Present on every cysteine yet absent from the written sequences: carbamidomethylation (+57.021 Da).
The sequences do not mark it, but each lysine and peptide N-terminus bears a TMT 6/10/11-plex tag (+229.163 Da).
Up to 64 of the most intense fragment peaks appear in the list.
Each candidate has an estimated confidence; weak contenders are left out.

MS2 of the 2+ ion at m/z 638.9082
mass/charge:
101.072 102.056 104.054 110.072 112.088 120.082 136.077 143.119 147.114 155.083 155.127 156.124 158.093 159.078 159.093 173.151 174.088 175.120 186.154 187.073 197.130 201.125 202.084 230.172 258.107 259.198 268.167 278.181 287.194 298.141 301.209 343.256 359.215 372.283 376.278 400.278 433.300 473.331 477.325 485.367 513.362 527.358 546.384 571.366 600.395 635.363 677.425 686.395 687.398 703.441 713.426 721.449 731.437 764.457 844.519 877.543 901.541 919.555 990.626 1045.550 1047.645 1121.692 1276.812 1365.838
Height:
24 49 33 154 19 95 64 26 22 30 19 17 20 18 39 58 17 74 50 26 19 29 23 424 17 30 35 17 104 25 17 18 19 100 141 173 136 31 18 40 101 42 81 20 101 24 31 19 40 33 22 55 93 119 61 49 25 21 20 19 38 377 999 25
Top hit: GLISMIGK [confident]
PTMs: only the fixed ones; Chemical formula: C52[13C]8H107N11[15N]2O14S; Explained intensity: 62%; Bond coverage: 7 of 7; Taxon: Cupriavidus necator; Measured neutral mass: 1275.802 Da; Termini: one end was not made by the enzyme
Marked peaks:
m/z 104.05: imm M
m/z 230.17: intact tag
m/z 259.20: a1
m/z 287.19: b1
m/z 372.28: a2
m/z 376.28: y1
m/z 400.28: b2
m/z 433.30: y2
m/z 485.37: a3
m/z 513.36: b3
m/z 546.38: y3
m/z 600.40: b4
m/z 677.43: y4
m/z 703.44: a5
m/z 713.43: b5-18
m/z 731.44: b5
m/z 764.46: y5
m/z 844.52: b6
m/z 877.54: y6
m/z 901.54: b7
m/z 990.63: y7
m/z 1276.81: precursor

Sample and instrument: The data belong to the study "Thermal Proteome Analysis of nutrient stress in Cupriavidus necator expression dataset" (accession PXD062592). The sample was obtained from Cupriavidus necator H16. Sample details: strain: H16; material: cells. Protease used: trypsin. Note that the instrument was Q Exactive. Charge deconvolution was applied to those fragments whose charge was readable.